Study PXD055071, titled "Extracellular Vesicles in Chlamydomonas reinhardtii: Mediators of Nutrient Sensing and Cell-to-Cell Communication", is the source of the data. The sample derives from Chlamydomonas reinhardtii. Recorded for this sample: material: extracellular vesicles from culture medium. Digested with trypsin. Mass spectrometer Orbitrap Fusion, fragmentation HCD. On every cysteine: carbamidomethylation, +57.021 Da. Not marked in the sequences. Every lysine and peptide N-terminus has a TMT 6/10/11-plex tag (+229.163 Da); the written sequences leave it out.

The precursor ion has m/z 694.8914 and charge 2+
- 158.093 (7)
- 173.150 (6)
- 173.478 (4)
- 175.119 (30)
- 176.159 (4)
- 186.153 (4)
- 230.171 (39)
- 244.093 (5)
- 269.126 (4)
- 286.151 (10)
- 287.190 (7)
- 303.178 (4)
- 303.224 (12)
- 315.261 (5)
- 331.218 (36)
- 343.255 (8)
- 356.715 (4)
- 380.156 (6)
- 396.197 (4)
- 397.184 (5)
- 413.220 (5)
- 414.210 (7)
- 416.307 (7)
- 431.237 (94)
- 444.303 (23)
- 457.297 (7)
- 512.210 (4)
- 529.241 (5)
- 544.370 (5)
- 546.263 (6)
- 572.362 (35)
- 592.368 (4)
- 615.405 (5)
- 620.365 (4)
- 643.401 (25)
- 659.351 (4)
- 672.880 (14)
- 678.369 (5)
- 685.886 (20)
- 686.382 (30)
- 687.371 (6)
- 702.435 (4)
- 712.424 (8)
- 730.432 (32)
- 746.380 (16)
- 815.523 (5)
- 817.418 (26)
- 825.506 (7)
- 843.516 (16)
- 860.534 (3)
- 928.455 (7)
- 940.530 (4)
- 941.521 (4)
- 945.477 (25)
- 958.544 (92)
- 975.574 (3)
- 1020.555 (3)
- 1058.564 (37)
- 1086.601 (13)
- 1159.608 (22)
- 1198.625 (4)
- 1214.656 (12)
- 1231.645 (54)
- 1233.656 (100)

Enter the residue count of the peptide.
Its length is 10 residues.

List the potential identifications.
TLQASLDQQR
Estimated confidence: 0.99

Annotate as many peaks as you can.
158.093 -> y1-NH3+, 175.119 -> y1+, 230.171 -> tag ion, 244.093 -> int(DQ), 286.151 -> y2-NH3+, 303.178 -> y2+, 303.224 -> a1+, 331.218 -> b1+, 414.210 -> y3-NH3+, 416.307 -> a2+, 431.237 -> y3+, 444.303 -> b2+, 529.241 -> y4-NH3+, 544.370 -> a3+, 546.263 -> y4+, 572.362 -> b3+, 615.405 -> a4+, 643.401 -> b4+, 659.351 -> y5+, 685.886 -> prec-H2O++, 686.382 -> prec-NH3++, 702.435 -> a5+, 712.424 -> b5-H2O+, 730.432 -> b5+, 746.380 -> y6+, 815.523 -> a6+, 817.418 -> y7+, 825.506 -> b6-H2O+, 843.516 -> b6+, 928.455 -> y8-NH3+, 940.530 -> b7-H2O+, 941.521 -> b7-NH3+, 945.477 -> y8+, 958.544 -> b7+, 1058.564 -> y9+, 1086.601 -> b8+, 1214.656 -> b9+

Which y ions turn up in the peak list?
y1, y2, y3, y4, y5, y6, y7, y8 and y9.